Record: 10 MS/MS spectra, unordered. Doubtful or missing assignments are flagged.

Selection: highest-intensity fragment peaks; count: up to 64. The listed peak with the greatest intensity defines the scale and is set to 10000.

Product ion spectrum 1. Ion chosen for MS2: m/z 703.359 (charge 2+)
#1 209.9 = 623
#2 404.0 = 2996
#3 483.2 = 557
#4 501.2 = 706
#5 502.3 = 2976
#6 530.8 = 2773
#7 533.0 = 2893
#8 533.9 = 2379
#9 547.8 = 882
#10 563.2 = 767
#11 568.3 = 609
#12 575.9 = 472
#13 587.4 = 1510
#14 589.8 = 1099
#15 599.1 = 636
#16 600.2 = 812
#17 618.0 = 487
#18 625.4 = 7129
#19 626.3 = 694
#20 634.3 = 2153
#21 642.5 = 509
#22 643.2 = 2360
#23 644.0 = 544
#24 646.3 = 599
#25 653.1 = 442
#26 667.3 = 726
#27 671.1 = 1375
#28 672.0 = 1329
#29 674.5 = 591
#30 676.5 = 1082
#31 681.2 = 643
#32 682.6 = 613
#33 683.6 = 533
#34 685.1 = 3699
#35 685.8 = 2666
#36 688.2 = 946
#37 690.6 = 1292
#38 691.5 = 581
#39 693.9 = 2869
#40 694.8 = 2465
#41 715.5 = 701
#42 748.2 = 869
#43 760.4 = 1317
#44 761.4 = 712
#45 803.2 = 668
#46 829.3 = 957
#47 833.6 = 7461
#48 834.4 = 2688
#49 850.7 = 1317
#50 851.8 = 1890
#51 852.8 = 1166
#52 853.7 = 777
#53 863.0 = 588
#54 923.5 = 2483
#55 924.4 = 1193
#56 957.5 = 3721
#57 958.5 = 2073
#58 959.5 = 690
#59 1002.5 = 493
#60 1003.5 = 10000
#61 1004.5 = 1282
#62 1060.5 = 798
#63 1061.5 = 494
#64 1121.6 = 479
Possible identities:
  TMLHYC(cam)ALVAAR	fairly confident
Share of listed intensity explained: 15% | Protein match: Uncharacterized protein (CHLRE_07g324000v5, A0A2K3DJ82) | Precursor neutral mass: 1404.703 Da
Fragment matches: b_6(2+) (404.0); y_9(2+) (530.8); y_8 (923.5); y_10(2+) (587.4); y_7 (760.4); y_8 iso1 (924.4); y_6 (600.2); y_9 (1060.5); y_7 iso1 (761.4); b_5 (646.3); b_4 (483.2)

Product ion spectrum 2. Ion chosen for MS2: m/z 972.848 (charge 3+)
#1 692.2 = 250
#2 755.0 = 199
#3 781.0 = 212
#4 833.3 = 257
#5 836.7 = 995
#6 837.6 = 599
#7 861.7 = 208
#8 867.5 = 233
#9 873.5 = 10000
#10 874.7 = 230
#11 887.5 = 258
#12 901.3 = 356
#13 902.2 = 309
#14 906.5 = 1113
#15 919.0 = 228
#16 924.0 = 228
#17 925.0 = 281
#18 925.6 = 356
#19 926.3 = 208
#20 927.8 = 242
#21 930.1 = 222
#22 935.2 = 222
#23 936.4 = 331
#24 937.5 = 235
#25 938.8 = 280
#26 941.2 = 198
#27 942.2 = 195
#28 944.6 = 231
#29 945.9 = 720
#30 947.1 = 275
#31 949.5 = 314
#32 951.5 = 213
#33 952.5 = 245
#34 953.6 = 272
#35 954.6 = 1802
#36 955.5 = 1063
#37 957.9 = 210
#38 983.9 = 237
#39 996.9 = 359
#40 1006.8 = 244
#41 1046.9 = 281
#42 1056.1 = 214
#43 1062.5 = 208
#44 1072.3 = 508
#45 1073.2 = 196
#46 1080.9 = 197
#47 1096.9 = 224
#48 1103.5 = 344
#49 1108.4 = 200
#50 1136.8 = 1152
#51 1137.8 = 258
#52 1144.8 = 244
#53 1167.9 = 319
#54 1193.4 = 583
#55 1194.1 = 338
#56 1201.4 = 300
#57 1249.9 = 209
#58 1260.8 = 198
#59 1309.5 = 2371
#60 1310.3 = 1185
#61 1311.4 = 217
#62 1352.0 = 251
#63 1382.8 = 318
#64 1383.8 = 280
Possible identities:
  SLVPWELQQLVEAEAPTHLMLPTGTR	leaning
Precursor neutral mass: 2915.522 Da
Fragment matches: y_23(3+) (873.5); y_23(2+) (1309.5); b_20(2+) (1136.8); y_24(3+) (906.5); b_8 (953.6)

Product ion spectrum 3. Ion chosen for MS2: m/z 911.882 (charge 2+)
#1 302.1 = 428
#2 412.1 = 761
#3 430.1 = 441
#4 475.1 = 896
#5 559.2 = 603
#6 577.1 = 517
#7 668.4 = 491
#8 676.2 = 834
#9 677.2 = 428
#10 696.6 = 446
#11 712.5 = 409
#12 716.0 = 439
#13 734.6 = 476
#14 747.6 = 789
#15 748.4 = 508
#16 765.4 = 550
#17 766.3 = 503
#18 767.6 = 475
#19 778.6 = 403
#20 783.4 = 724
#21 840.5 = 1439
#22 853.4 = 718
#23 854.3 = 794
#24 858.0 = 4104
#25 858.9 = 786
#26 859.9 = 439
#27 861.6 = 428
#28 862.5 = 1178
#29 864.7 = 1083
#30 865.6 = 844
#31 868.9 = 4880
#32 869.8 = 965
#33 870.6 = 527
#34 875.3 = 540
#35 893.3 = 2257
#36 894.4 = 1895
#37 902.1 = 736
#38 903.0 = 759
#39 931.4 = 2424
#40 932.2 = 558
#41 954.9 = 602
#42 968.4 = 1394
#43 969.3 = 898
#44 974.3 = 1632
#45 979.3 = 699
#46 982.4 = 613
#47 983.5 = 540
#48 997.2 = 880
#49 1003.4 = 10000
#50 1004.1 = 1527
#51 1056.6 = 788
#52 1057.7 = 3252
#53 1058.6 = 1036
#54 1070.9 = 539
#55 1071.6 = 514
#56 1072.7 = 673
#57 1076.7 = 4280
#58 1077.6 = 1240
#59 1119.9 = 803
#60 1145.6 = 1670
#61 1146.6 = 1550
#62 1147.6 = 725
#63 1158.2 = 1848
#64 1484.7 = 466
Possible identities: not identified
Precursor neutral mass: 1821.749 Da

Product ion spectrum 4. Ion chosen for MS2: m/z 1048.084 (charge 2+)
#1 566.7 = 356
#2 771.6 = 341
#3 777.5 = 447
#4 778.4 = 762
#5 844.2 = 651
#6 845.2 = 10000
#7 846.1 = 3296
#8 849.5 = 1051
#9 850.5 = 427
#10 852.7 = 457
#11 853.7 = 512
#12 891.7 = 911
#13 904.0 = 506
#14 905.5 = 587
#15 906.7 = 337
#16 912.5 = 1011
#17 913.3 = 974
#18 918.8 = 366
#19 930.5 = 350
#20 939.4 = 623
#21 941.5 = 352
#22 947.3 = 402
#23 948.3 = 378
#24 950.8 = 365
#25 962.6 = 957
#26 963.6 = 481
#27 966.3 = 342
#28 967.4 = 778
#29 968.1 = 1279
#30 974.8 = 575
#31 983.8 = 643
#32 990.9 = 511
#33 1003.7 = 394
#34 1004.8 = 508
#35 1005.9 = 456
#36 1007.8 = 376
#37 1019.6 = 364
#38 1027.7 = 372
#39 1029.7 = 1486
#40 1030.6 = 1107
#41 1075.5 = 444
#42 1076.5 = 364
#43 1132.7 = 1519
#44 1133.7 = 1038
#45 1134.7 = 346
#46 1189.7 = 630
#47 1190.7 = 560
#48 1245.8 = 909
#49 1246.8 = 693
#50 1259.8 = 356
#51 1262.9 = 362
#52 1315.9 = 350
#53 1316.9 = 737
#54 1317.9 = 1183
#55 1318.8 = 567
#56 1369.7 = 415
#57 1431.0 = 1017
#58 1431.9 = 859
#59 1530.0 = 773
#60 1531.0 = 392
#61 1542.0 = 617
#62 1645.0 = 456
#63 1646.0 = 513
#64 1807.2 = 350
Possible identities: no peptide assigned
Precursor neutral mass: 2094.153 Da

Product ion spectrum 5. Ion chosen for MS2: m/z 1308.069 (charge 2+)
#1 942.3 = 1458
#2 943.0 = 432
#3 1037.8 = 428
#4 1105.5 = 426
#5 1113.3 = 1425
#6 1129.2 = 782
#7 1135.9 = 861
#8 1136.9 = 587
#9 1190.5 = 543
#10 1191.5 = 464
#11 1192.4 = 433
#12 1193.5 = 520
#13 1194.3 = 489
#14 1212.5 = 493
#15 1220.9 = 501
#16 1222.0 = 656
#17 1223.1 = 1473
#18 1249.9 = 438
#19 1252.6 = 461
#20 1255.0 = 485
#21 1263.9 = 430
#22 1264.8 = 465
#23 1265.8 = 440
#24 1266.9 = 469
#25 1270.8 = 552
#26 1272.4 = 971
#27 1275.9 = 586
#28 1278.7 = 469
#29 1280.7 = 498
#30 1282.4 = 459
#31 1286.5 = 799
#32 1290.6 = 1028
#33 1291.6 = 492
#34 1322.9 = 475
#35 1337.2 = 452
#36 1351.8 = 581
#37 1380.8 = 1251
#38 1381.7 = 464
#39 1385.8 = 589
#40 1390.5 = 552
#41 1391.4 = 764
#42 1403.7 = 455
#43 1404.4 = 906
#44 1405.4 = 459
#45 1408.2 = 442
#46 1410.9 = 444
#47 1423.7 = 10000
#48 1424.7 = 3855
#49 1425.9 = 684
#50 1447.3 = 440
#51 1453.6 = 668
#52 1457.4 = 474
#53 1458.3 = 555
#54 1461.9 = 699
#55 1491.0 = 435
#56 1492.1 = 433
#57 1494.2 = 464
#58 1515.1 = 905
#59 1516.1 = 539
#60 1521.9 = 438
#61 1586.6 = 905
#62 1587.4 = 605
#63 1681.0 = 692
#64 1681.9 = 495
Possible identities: unassigned
Precursor neutral mass: 2614.123 Da

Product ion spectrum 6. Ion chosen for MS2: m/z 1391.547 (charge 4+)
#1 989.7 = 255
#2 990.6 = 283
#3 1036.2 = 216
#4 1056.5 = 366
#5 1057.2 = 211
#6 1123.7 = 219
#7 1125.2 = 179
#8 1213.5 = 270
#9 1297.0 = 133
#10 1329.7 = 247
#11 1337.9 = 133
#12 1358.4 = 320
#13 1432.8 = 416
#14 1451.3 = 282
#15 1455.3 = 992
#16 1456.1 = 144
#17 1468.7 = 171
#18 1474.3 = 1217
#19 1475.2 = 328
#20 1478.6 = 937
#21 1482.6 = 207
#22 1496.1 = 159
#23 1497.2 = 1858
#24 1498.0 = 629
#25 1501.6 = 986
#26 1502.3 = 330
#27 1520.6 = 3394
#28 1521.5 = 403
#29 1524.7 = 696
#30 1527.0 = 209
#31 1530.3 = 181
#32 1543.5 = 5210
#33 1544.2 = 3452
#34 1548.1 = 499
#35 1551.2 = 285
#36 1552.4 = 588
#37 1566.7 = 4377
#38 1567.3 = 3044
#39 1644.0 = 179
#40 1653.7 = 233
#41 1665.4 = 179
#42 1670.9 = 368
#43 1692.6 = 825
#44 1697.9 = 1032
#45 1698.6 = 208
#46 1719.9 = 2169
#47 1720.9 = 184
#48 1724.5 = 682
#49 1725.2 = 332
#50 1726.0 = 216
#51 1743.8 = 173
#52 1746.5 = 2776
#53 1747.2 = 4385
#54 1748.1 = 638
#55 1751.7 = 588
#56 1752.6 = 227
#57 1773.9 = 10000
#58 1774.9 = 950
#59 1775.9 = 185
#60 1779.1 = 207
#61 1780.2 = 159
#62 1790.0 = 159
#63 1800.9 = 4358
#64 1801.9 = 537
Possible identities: no confident match
Precursor neutral mass: 5562.159 Da

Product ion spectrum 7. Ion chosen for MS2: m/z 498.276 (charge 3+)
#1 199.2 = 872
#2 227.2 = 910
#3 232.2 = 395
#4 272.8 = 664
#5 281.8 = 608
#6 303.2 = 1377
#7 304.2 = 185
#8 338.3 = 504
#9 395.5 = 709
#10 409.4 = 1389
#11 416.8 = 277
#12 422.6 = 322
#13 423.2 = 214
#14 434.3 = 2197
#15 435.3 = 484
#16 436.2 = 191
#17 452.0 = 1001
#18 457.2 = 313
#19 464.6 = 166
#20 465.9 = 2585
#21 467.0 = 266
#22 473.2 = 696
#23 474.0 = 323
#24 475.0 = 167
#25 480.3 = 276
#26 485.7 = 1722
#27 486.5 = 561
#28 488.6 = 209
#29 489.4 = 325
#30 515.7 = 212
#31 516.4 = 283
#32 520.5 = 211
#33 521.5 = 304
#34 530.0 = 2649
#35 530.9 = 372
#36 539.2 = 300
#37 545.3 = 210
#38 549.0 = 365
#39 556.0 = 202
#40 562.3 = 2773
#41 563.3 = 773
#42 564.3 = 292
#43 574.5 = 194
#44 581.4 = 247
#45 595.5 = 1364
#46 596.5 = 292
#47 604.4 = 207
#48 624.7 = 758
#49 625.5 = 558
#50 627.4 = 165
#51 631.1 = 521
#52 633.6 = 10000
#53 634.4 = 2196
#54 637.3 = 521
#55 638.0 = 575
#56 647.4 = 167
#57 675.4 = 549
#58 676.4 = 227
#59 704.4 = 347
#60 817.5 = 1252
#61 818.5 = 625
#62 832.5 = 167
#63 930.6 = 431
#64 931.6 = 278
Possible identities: no reliable match
Precursor neutral mass: 1491.806 Da

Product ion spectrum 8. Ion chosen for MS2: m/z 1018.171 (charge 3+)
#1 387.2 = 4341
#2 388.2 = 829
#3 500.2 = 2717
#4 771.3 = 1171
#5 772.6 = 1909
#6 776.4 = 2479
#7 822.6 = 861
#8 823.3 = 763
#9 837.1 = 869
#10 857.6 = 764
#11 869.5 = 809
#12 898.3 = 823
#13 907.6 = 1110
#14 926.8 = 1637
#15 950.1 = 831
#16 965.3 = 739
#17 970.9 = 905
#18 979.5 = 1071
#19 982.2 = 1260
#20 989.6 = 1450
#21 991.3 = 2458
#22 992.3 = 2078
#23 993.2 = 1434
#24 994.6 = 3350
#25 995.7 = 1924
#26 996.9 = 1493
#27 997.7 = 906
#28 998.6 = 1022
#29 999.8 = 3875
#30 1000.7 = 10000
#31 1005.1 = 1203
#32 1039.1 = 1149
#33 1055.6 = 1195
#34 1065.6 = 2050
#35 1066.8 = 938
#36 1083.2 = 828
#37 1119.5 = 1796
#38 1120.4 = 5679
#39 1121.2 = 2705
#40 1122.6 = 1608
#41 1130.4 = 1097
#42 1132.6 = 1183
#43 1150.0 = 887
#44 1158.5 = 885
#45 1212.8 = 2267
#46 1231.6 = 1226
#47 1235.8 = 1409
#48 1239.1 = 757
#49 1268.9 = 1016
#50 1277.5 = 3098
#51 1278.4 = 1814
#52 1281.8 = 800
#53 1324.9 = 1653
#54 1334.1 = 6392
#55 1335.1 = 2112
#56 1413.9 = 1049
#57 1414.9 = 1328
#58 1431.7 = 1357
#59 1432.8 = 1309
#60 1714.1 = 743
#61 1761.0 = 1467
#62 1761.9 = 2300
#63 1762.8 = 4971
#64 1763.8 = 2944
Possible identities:
  TYLLSYAGQYASLSLDQLASMFELPDR	fairly confident
Share of listed intensity explained: 35% | Protein match: Eukaryotic translation initiation factor 3 subunit C (CHLRE_04g217550v5, A0A2K3DTD5) | Precursor neutral mass: 3051.491 Da
Fragment matches: b_24(2+) (1334.1); y_3 (387.2); y_8 or b_18(2+) (994.6); b_23(2+) (1277.5); y_4 (500.2); y_20(2+) (1121.2); y_6 (776.4); b_22(2+) (1212.8); y_9 (1065.6); b_24-H2O(2+) (1324.9); b_13 (1431.7); b_13 iso1 (1432.8); b_11 (1231.6); a_10 (1132.6); y_7 (907.6); b_21-H2O(2+) (1130.4); b_9-H2O (979.5); y_3 iso1 (388.2); b_8 (869.5); y_23(2+) (1281.8)

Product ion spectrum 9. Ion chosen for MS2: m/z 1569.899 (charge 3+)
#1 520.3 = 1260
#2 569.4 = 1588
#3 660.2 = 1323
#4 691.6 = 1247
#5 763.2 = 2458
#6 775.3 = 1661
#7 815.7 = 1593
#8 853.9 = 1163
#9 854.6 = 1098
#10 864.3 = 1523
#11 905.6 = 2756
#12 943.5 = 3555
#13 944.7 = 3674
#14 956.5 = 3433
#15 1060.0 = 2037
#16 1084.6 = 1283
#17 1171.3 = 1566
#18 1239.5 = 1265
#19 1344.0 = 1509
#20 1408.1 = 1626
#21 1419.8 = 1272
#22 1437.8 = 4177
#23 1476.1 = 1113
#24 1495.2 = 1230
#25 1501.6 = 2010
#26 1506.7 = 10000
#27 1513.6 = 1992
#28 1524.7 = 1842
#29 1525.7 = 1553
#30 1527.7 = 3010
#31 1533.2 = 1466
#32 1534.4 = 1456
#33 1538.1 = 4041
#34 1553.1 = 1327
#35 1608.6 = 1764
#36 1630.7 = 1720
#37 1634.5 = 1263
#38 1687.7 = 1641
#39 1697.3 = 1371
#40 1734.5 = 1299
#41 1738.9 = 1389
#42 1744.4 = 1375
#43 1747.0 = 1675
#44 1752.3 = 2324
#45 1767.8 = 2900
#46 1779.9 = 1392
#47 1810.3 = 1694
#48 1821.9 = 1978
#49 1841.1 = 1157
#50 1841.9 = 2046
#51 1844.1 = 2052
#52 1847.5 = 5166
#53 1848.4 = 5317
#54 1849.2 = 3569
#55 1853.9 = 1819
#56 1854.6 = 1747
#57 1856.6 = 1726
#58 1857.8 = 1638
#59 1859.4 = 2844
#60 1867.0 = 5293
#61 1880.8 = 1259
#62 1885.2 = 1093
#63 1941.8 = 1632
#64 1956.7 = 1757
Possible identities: none found
Precursor neutral mass: 4706.675 Da

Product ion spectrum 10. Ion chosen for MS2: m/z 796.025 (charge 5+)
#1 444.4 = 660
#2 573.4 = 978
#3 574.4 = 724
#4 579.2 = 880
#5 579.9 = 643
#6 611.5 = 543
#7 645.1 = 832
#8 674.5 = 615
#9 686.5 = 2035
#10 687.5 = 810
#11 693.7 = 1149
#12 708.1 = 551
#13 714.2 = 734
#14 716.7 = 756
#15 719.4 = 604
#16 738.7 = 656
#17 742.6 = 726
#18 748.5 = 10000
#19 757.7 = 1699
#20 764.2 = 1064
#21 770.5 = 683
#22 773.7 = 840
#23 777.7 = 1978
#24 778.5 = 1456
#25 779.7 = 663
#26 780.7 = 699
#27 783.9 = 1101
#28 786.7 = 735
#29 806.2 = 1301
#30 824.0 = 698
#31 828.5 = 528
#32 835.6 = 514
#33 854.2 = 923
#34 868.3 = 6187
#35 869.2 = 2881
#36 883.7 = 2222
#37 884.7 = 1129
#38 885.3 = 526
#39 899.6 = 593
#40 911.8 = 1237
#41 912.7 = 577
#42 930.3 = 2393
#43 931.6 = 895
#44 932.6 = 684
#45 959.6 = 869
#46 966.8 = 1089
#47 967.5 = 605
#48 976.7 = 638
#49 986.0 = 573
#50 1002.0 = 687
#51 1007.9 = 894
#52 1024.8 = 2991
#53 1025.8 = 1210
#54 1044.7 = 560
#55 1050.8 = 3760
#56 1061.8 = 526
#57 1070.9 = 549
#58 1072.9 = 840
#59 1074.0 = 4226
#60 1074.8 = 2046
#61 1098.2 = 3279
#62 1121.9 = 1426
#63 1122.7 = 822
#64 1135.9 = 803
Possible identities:
  (ac)-AFWGAVVKPGKPHAFVPPPEDWNLHLSQAALEPTVK	confident
Share of listed intensity explained: 43% | Protein match: FK506-binding protein (CHLRE_14g616100v5, A0A2K3CXM5) | Precursor neutral mass: 3975.089 Da
Fragment matches: y_20(3+) (748.5); b_16(2+) (868.3); b_29(3+) (1074.0); y_18(2+) (1024.8); y_6 (686.5); y_7 or b_21(3+) (757.7); y_20(2+) (1121.9); y_16(2+) (911.8); y_5 (573.4); y_15(2+) or y_23(3+) (854.2); b_27(3+) (1007.9); y_11(2+) (579.2); y_6 iso1 (687.5); b_21(2+) (1135.9); y_4 (444.4); b_6 (674.5); y_8 (828.5)

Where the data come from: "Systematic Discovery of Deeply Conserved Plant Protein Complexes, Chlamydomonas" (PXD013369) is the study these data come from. Species of origin: Chlamydomonas reinhardtii. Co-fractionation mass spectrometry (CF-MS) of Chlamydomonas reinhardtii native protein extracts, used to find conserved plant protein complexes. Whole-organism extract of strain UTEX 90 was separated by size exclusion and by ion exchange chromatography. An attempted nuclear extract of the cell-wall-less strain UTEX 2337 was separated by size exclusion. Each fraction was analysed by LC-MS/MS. Native lysis (liquid N2 grinding, freeze-thaw, NP40 buffer, sonication) or CelLytic PN nuclear extraction; SEC (BioSep-SEC-s4000) or mixed-bed ion exchange (PolyWAX-PolyWAX-PolyCAT); trypsin digestion (SP3 or in solution); C18 desalting; 75 min topspeed CID LC-MS/MS on Orbitrap Fusion or Fusion Lumos. Protein digestion was performed with trypsin. Fragment masses are of low resolution, good to about 0.5 m/z.